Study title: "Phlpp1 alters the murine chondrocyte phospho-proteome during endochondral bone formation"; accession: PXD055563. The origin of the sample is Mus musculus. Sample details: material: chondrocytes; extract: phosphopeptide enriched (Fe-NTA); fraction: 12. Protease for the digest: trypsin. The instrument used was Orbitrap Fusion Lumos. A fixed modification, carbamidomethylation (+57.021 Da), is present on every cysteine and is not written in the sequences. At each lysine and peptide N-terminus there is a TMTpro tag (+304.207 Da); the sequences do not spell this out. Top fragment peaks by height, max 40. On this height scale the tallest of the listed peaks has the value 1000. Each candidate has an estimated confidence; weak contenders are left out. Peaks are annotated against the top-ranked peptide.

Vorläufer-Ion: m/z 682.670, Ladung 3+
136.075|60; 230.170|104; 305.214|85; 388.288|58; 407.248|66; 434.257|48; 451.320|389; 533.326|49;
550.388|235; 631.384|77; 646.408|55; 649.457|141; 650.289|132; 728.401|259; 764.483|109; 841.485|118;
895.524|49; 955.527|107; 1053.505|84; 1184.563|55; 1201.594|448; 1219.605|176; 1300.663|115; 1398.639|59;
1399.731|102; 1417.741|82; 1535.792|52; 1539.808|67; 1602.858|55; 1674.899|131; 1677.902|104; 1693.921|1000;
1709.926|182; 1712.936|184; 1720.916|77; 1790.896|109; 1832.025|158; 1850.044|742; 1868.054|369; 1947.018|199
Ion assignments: y1 +K at 451.320; y2 +V at 550.388; y3 +V at 649.457; y4 +D at 764.483; y5 +M at 895.524; b6-H3PO4 at 1053.505; b8-H3PO4++ at 650.289; b9-H3PO4 at 1398.639; cleaved tag at 305.214
Possible sequences: {"S(ph)RES(ph)LNMDVVK": "almost certain"}
Theoretical neutral mass: 2044.9915 Da | Backbone bonds with an ion: 5 of 10 | Protein match: Kinesin light chain 1 (Klc1, O88447) | Protein positions: 520-530 | Protein's organism: Mus musculus